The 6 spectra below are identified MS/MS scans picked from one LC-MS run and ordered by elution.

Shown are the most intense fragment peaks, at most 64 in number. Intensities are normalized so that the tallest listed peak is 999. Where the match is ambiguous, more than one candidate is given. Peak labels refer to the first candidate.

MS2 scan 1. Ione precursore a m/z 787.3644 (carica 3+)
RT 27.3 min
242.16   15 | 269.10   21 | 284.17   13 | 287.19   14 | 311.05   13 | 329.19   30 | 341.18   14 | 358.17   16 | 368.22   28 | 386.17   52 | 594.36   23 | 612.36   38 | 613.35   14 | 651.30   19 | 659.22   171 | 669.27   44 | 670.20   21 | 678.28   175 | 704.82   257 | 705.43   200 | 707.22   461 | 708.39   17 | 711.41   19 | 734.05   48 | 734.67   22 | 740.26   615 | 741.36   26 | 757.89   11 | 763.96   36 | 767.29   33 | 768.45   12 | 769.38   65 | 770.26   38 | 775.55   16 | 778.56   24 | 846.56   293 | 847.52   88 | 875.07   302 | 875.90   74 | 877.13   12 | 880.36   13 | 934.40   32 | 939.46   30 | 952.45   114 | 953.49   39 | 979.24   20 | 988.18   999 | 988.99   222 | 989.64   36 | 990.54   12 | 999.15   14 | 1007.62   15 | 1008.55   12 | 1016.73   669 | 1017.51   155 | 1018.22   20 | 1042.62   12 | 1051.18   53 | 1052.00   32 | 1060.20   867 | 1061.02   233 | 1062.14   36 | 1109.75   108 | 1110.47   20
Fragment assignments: 767.29 is y6, 704.82 is y11++, 769.38 is y12++, 846.56 is y14++, 875.07 is y15++, 939.46 is y16++, 988.18 is y17++, 659.22 is y17+++, 1016.73 is y18++, 678.28 is y18+++, 1060.20 is y19++, 707.22 is y19+++, 1109.75 is y20++, 740.26 is y20+++, 329.19 is b4, 386.17 is b5, 612.36 is b7, 669.27 is b8, 952.45 is b11, 368.22 is b5-H2O, 613.35 is b7 isotope, 670.20 is b8 isotope, 768.45 is y6 isotope, 953.49 is b11 isotope
Peptide matches: {"AAVSGPEGPGEPRQFIC[+57.0215]NEC[+57.0215]GK": "confident"}
Precursor mass error: +1.2 ppm; Matched intensity: 76%

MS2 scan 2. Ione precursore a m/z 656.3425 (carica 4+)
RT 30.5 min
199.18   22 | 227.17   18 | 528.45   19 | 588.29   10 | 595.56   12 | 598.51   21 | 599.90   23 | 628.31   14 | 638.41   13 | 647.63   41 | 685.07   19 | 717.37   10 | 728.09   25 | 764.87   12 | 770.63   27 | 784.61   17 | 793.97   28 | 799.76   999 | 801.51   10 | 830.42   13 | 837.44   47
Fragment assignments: 770.63 is y19+++, 799.76 is y20+++, 837.44 is y21+++, 598.51 is b15+++, 199.18 is a2
Peptide matches: {"LISQEALLHQHHC[+57.0215]PQLEALQEK": "fairly confident"}
Precursor mass error: +0.9 ppm; Matched intensity: 80%

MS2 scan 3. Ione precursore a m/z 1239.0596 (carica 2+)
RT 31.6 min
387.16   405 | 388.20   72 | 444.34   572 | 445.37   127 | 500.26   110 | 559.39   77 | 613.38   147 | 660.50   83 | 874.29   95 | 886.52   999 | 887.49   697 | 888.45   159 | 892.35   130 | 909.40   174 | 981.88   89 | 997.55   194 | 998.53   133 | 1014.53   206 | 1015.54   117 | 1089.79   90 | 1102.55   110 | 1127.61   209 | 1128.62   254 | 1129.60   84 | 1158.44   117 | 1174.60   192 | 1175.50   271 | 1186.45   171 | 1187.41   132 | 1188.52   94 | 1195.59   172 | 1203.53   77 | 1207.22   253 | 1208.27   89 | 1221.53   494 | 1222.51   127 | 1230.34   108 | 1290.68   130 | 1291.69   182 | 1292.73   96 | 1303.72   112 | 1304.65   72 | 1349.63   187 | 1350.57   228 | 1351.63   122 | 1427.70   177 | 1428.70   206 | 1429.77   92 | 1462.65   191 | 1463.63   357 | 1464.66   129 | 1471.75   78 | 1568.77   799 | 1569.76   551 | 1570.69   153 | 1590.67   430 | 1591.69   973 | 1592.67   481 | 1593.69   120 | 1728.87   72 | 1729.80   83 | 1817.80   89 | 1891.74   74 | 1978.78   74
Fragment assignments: 387.16 is y3, 500.26 is y4, 613.38 is y5, 1174.60 is y10, 1303.72 is y11, 1471.75 is y13, 1568.77 is y14, 1728.87 is y15, 1203.53 is y21++, 909.40 is b8, 892.35 is b8-NH3, 1230.34 is precursor-H2O++, 388.20 is y3 isotope, 1304.65 is y11 isotope, 1569.76 is y14 isotope, 1729.80 is y15 isotope
Peptide matches: {"AM[+15.9949]EINSSC[+57.0215]PPAENNM[+15.9949]SVLIPDR": "fairly confident"}
Precursor mass error: +0.6 ppm; Matched intensity: 23%

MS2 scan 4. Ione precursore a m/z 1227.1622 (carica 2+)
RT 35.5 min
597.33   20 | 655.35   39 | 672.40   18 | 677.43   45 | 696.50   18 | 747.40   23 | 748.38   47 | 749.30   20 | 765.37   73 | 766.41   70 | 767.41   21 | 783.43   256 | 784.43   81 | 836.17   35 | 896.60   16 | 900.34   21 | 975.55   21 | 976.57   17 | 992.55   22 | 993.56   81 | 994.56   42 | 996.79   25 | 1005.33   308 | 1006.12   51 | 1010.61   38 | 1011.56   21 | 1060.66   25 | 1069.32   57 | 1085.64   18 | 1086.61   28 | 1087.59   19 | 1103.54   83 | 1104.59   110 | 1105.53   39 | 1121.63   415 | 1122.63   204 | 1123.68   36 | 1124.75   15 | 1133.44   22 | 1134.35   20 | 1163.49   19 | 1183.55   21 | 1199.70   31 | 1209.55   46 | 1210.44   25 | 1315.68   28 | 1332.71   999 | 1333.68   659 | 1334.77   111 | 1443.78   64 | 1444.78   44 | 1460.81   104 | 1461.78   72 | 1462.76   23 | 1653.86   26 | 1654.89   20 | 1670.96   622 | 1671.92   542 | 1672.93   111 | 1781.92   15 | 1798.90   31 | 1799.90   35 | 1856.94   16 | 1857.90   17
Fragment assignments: 597.33 is y5, 696.50 is y6, 896.60 is y8, 1010.61 is y9, 1332.71 is y12, 1460.81 is y13, 1670.96 is y15, 836.17 is y15++, 1798.90 is y16, 1005.33 is y18++, 1069.32 is y19++, 655.35 is b6, 993.56 is b9, 1121.63 is b10, 1856.94 is b17, 992.55 is y9-H2O, 975.55 is b9-H2O, 1103.54 is b10-H2O, 1104.59 is b10-NH3, 783.43 is b7 or y7, 994.56 is b9 isotope, 1011.56 is y9 isotope, 1105.53 is b10-NH3 isotope, 1122.63 is b10 isotope, 1333.68 is y12 isotope, 1461.78 is y13 isotope, 1671.92 is y15 isotope, 1799.90 is y16 isotope, 1857.90 is b17 isotope
Peptide matches: {"TSQQPLQPIQPPQNLSVQQPPK": "confident"}
Precursor mass error: +1.0 ppm; Matched intensity: 79%

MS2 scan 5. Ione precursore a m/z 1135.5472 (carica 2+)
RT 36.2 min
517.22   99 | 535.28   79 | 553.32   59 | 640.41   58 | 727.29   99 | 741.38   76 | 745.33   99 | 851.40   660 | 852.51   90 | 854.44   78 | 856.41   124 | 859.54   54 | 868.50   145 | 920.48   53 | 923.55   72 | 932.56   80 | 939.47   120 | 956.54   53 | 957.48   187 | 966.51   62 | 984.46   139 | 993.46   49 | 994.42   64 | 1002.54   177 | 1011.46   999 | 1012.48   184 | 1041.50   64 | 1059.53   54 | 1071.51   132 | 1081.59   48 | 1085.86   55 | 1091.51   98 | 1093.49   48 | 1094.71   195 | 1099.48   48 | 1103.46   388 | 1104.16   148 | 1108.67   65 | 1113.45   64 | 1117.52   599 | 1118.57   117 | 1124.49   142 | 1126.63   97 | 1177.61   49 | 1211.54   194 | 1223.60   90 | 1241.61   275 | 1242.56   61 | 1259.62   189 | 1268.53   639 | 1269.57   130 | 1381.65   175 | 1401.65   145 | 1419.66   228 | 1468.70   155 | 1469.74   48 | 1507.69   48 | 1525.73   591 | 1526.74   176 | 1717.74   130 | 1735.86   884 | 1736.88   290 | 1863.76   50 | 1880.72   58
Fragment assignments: 553.32 is y5, 640.41 is y6, 851.40 is y8, 1011.46 is y9, 1124.49 is y10, 1211.54 is y11, 1268.53 is y12, 1381.65 is y13, 1468.70 is y14, 1525.73 is y15, 1735.86 is y17, 868.50 is y17++, 932.56 is y18++, 745.33 is b7, 1002.54 is b10, 1059.53 is b11, 1259.62 is b13, 1419.66 is b14, 1717.74 is b17, 1880.72 is b18, 993.46 is y9-H2O, 994.42 is y9-NH3, 1507.69 is y15-H2O, 923.55 is y18-H2O++, 517.22 is b5-H2O, 727.29 is b7-H2O, 984.46 is b10-H2O, 1041.50 is b11-H2O, 1241.61 is b13-H2O, 1401.65 is b14-H2O, 1863.76 is b18-NH3, 1126.63 is precursor-H2O++, 852.51 is y8 isotope, 1012.48 is y9 isotope, 1269.57 is y12 isotope, 1469.74 is y14 isotope, 1526.74 is y15 isotope, 1736.88 is y17 isotope
Peptide matches: {"M[+15.9949]TGTQPIGSLGSIC[+57.0215]PNSYGSVK": "confident"}
Precursor mass error: +3.5 ppm; Matched intensity: 72%

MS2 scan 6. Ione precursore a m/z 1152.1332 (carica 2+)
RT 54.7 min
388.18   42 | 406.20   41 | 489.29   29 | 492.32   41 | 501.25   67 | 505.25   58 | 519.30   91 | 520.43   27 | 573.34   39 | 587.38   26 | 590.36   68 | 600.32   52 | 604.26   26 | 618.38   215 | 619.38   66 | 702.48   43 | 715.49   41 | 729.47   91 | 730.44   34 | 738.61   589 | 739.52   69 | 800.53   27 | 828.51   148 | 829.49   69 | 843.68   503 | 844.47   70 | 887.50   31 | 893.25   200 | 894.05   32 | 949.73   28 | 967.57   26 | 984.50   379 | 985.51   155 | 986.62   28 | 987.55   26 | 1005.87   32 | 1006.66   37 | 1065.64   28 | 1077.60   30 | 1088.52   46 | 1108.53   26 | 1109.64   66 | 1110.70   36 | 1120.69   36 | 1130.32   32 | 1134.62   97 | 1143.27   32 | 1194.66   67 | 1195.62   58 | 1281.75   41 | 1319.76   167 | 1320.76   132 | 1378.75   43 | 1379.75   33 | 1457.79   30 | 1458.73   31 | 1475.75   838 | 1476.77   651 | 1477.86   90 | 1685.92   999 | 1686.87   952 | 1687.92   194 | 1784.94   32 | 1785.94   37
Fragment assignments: 489.29 is y4, 604.26 is y5, 887.50 is y8, 984.50 is y9, 1194.66 is y11, 1281.75 is y12, 1378.75 is y13, 1475.75 is y14, 738.61 is y14++, 1685.92 is y16, 843.68 is y16++, 1784.94 is y17, 893.25 is y17++, 949.73 is y18++, 406.20 is b3, 519.30 is b4, 618.38 is b5, 715.49 is b6, 828.51 is b7, 1109.64 is b10, 1319.76 is b12, 967.57 is y9-NH3, 1457.79 is y14-H2O, 1458.73 is y14-NH3, 729.47 is y14-H2O++, 388.18 is b3-H2O, 501.25 is b4-H2O, 600.32 is b5-H2O, 590.36 is a5, 800.53 is a7, 1143.27 is precursor-H2O++, 520.43 is b4 isotope, 619.38 is b5 isotope, 829.49 is b7 isotope, 985.51 is y9 isotope, 1110.70 is b10 isotope, 1195.62 is y11 isotope, 1320.76 is b12 isotope, 1379.75 is y13 isotope, 1476.77 is y14 isotope, 1686.87 is y16 isotope, 1785.94 is y17 isotope
Peptide matches: {"EYLLVPLPPSPLPPSVDDNLK": "confident"}
Precursor mass error: +2.5 ppm; Matched intensity: 87%

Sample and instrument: Sample details: run type: standard; material: synthetic tryptic peptide pool. MS/MS on Orbitrap Fusion ETD, fragmentation by CID. The fragment scans are low resolution (about ±0.5 m/z). No biological sample was used; the peptides were synthesised.